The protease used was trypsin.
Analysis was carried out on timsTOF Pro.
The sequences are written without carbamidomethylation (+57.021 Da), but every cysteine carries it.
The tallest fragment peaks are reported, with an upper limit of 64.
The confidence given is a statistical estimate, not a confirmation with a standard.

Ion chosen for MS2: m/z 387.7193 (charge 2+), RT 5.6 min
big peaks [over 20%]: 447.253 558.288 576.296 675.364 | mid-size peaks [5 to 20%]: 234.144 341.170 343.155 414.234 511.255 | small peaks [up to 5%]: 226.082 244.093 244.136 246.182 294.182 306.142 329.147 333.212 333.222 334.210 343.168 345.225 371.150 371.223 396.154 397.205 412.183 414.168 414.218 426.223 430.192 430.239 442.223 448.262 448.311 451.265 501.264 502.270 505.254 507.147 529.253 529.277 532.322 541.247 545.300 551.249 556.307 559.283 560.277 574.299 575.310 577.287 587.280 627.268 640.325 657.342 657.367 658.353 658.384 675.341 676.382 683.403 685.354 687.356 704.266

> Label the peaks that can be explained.
ion	m/z
y2	234.144
y3	333.212
y4	447.253
y5	576.296
y6	675.364
b4	442.223
y5-H2O	558.288
a4	414.234
EN-H2O internal	226.082
EN internal	244.093
ENVS internal	430.192

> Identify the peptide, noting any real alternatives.
VVENVSK (confidence 0.99)

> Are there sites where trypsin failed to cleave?
There are none.

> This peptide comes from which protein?
Large ribosomal subunit protein bL12 (rplL, Q9AAU7), residues 101 to 107.

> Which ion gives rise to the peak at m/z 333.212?
At m/z 333.212: y3, corresponding to the last 3 residues (VSK), charge 1+.

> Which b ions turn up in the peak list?
b4.